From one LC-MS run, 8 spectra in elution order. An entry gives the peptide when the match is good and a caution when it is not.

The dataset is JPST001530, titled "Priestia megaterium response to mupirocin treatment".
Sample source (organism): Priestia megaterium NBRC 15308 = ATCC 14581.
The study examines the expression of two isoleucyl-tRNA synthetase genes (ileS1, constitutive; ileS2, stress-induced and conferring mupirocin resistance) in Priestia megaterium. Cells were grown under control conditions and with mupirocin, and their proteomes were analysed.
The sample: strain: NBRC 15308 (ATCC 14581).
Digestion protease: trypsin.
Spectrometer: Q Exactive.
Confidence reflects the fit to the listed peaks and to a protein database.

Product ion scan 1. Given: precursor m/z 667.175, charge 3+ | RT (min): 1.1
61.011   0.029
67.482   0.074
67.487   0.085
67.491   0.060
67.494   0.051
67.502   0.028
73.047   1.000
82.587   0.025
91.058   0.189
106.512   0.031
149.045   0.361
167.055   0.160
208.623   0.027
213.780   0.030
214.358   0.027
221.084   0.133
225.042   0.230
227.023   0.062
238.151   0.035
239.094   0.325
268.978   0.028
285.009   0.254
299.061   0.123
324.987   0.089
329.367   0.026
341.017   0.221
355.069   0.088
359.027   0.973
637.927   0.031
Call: no confident match

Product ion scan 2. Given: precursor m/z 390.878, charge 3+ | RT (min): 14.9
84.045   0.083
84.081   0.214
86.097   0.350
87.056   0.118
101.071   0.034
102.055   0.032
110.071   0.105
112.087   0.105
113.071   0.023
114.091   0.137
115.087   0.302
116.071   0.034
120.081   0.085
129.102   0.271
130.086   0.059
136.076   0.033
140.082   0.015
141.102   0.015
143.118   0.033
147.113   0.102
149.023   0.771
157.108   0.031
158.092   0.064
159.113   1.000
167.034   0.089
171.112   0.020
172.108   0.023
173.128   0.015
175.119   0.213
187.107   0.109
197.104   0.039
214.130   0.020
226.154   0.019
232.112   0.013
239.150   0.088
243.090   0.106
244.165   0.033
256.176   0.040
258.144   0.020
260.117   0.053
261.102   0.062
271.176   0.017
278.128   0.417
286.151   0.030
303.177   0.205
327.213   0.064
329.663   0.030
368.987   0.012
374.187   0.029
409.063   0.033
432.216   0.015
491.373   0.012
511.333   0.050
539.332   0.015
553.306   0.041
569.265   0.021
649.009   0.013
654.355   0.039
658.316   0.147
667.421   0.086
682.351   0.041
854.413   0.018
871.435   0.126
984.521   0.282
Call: no peptide assigned

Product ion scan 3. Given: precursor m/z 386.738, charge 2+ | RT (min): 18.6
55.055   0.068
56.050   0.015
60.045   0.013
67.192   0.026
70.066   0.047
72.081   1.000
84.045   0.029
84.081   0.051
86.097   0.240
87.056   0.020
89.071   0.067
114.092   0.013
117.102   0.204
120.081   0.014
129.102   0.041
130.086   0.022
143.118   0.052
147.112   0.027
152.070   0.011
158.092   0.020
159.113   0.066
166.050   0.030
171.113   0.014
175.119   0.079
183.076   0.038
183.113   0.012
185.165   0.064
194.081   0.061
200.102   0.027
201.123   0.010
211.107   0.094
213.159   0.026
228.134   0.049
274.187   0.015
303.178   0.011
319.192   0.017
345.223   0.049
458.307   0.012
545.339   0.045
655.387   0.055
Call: VQSIAVR
Match probability: 85%
Also possible: none of these (15%)
Fragment ions: 60.05 immonium S; 72.08 immonium V; 84.05 immonium Q-NH3; 86.10 immonium L/I; 143.12 internal-AV-CO; 158.09 y1-NH3; 171.11 internal-AV; 175.12 y1; 183.11 internal-SI-H2O; 201.12 internal-SI; 211.11 b2-NH3; 228.13 b2; 274.19 y2; 345.22 y3; 458.31 y4; 545.34 y5; 655.39 y6-H2O

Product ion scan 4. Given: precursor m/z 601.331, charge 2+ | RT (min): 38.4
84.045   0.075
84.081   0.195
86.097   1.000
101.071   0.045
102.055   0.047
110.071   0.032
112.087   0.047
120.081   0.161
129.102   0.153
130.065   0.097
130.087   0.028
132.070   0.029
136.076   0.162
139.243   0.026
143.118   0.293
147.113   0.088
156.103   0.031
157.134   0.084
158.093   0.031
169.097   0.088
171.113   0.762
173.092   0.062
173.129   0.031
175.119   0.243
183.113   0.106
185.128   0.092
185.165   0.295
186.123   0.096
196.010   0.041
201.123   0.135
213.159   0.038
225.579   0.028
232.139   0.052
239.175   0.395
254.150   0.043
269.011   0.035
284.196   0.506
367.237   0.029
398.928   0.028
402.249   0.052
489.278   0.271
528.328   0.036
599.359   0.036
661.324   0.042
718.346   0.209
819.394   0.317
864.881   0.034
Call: VALVTGGDSGIGR
Match probability: 98%
Fragment ions: 86.10 immonium L/I; 112.09 immonium R-NH3; 143.12 a2; 157.13 internal-AL-CO; 158.09 y1-NH3; 171.11 b2; 173.13 internal-VT-CO; 175.12 y1; 183.11 internal-VT-H2O; 185.13 internal-AL; 185.17 internal-LV-CO; 201.12 internal-VT; 213.16 internal-LV; 232.14 y2; 284.20 b3; 402.25 y4; 489.28 y5; 661.32 y7; 718.35 y8; 819.39 y9

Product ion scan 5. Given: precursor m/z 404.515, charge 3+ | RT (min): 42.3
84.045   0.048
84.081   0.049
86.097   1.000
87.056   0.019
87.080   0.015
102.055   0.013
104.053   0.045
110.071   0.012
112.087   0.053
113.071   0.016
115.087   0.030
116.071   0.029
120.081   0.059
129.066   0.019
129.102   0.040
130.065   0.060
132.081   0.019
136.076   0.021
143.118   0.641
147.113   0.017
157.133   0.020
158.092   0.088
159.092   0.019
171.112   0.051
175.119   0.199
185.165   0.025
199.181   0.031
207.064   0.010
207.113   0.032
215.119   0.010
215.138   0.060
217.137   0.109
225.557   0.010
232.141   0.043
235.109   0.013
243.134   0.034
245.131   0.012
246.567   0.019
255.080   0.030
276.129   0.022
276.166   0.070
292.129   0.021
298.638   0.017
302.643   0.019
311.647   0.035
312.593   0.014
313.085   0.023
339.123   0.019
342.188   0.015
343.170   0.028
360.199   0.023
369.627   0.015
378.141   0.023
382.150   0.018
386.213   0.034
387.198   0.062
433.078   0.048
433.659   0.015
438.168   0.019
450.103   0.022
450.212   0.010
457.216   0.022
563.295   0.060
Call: no reliable match

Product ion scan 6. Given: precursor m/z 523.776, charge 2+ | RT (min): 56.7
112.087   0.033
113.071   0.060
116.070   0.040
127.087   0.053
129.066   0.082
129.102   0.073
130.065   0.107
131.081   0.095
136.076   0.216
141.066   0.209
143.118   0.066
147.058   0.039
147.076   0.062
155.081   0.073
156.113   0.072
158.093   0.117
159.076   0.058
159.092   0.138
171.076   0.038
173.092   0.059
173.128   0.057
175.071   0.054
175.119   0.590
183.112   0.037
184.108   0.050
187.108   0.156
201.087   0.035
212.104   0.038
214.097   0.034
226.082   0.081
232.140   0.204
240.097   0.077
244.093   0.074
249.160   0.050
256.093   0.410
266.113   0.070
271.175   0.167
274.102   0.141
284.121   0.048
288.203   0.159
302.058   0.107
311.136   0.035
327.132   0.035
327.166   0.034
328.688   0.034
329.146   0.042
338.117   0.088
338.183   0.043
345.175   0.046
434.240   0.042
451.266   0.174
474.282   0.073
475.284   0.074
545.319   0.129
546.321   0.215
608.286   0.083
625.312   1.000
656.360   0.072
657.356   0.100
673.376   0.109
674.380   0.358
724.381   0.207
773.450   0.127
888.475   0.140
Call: GTDVQAWIR with an M+1 precursor
Match probability: 90%
Fragment ions: 112.09 immonium R-NH3; 131.08 a2; 141.07 b2-H2O; 158.09 y1-NH3; 159.08 b2; 159.09 immonium W; 175.12 y1; 256.09 b3-H2O; 271.18 y2-NH3; 274.10 b3; 288.20 y2; 474.28 y3; 545.32 y4; 546.32 y4 isotope; 673.38 y5; 674.38 y5 isotope

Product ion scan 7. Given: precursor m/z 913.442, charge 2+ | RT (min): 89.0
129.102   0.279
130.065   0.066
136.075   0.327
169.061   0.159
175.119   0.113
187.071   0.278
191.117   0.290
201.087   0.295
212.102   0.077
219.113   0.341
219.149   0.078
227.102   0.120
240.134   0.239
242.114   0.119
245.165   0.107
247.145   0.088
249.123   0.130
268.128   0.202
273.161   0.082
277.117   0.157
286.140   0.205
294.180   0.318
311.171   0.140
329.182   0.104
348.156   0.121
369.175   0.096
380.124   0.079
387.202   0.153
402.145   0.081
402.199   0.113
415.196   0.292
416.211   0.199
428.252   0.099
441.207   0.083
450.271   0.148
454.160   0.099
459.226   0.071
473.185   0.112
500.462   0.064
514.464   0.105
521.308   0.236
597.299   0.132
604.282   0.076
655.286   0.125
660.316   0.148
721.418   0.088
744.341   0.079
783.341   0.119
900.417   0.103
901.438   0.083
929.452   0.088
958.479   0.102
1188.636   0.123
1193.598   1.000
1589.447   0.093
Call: no reliable match

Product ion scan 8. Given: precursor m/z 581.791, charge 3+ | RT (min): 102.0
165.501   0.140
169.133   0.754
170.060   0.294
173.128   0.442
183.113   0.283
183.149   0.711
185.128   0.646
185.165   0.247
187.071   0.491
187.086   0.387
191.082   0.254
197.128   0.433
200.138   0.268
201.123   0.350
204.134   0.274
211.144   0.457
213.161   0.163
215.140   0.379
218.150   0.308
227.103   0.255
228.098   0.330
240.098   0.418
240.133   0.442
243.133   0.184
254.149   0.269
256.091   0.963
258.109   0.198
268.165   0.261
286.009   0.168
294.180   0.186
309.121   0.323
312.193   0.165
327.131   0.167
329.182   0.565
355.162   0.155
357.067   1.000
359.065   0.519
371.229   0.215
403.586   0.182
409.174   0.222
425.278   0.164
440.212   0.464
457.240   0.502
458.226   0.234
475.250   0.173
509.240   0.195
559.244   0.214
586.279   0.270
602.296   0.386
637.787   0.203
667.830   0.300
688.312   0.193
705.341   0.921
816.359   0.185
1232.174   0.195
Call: no reliable match